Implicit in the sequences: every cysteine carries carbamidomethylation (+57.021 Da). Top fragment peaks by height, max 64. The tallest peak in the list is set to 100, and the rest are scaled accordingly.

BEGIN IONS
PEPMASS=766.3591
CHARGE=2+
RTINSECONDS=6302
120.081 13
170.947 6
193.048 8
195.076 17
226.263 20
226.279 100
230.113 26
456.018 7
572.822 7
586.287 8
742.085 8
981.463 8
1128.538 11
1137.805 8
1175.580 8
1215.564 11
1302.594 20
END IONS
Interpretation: TQSSFTFFEYFK (90%)
Precursor mass error: +0.4 ppm
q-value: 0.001
Source protein: DNA-directed RNA polymerase subunit beta'' (rpoC2, Q7PCJ6)
Residues: 1302-1313
Precursor neutral mass: 1530.704 Da
Assignments:
120.081: F immonium
230.113: b2
586.287: y4
981.463: y7
1128.538: y8
1215.564: y9
1302.594: y10

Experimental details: Organisms in this study: Synechocystis sp. PCC 6803 and Chlamydomonas reinhardtii. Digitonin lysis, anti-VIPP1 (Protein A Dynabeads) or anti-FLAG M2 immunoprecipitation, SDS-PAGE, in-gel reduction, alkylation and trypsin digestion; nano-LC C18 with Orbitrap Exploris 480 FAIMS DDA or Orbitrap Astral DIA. Conditions of this sample: extract: co-immunoprecipitation eluate, in-gel trypsin digest. Proteins were cut into peptides with trypsin. Fragmentation was carried out by HCD.